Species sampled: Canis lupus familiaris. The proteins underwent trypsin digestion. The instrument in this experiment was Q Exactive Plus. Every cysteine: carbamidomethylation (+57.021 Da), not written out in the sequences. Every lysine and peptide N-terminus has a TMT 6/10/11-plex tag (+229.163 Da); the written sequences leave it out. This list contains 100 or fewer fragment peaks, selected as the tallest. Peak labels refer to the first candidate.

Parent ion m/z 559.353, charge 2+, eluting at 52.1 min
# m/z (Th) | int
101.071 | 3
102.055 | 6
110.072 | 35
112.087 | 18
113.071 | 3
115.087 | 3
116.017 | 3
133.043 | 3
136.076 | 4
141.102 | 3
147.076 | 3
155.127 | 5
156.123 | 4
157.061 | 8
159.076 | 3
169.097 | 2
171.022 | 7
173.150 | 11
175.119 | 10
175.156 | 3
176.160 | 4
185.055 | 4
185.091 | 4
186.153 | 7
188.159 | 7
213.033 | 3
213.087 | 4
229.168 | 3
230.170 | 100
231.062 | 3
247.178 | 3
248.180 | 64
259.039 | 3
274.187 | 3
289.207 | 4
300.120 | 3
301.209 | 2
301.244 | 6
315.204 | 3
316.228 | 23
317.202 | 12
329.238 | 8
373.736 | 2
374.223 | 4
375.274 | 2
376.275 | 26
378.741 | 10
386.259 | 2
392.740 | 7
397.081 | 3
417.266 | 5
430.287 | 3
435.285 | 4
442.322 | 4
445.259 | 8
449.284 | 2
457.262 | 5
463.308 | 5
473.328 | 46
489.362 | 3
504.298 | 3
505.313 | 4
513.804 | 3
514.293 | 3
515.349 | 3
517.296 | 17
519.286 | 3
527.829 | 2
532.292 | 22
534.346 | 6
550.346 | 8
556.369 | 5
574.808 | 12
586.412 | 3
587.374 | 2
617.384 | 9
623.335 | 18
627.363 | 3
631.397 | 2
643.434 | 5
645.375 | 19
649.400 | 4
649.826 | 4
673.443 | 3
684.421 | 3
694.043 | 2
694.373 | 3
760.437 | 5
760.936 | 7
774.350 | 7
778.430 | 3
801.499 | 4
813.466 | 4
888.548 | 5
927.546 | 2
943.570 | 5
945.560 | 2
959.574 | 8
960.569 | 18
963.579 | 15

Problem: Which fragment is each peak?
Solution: 376.275: y1 +K | 473.328: y2 +P | 586.412: y3 +L | 673.443: y4 +S | 801.499: y6 +GA | 317.202: b1 +S | 374.223: b2 +G | 445.259: b3 +A | 532.292: b4 +S | 645.375: b5 +L | 392.740: y6-NH3^2+ | 627.363: b5-H2O | 289.207: a1 | 417.266: a3 | 504.298: a4 | 617.384: a5 | 550.346: precursor-H2O^2+ | 230.170: tag ion

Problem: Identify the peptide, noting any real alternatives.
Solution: SGASLPK, firm, 98%

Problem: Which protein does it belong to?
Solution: Procollagen C-endopeptidase enhancer (PCOLCE, A0A8C0YXT5), residues 317 to 323; number of other genes with the same peptide: 4.